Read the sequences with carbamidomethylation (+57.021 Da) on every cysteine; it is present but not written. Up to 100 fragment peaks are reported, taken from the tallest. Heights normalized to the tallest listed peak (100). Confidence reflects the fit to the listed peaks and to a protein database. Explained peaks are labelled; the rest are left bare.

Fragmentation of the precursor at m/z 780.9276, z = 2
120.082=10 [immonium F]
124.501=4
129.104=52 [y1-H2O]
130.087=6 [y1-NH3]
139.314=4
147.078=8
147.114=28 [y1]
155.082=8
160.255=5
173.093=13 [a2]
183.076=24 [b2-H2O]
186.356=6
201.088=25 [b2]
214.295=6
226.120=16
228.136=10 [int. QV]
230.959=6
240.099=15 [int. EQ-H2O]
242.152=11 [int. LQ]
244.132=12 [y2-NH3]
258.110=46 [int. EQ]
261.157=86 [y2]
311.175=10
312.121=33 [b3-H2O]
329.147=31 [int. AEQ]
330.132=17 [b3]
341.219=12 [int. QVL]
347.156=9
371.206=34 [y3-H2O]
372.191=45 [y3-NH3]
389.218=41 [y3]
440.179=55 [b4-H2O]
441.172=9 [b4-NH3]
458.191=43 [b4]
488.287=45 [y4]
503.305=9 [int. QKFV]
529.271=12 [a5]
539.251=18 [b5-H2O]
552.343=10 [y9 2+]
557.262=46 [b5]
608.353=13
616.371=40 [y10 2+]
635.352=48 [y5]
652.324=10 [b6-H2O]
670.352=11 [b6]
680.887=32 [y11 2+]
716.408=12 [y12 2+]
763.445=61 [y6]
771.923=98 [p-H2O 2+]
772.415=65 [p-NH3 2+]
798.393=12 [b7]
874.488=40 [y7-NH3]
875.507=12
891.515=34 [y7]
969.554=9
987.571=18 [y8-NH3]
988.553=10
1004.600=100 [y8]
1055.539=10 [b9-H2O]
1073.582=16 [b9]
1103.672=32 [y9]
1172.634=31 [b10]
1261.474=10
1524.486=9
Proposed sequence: EAEQVLQKFVQNK - 99%
Mods: none | Calculated monoisotopic mass: 1559.8308 Da | Precursor mass error: +6.3 ppm | Intensity explained: 91% | Protein match: Non-structural maintenance of chromosomes element 1 homolog (NSMCE1, Q8WV22) | Location: 145-157 | Organism: Homo sapiens

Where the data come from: Species: Homo sapiens. Cleaved with trypsin. Fragmentation was carried out by HCD.